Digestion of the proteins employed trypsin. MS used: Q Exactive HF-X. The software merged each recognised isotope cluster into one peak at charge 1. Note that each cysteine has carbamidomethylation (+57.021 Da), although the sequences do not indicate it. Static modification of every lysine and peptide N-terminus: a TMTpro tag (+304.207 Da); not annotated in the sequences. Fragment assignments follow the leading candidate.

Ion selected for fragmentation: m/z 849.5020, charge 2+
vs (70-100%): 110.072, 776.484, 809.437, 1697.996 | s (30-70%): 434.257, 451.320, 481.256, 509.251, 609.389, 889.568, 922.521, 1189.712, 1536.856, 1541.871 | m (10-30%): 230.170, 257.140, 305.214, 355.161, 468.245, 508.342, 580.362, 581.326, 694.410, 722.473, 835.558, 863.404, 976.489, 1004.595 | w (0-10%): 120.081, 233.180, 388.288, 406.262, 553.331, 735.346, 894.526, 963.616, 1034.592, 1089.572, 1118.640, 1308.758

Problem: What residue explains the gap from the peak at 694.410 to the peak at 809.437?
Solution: With a residue mass of 115.027, aspartate (D) matches the gap of 115.027.

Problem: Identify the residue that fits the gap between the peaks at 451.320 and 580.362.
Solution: The gap comes to 129.042. The residue that fits is glutamate (E), residue mass 129.043.

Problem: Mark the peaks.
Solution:
imm F: 120.08
whole tag: 305.21
a_1: 406.26
b_1: 434.26
y_1: 451.32
a_2: 553.33
y_2: 580.36
b_2: 581.33
b_3: 694.41
y_4: 776.48
b_4: 809.44
y_5: 889.57
a_5: 894.53
b_5: 922.52
y_6: 1004.60
b_7: 1118.64
parent: 1698.00

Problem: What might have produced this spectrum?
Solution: EFLDLPVEK
ID confidence: 0.99

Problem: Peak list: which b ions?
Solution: b1, b2, b3, b4, b5 and b7.

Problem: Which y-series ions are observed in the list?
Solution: y1, y2, y4, y5 and y6.

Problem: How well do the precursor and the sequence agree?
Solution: Theoretical m/z = 849.5021, thus error = -0.1 ppm.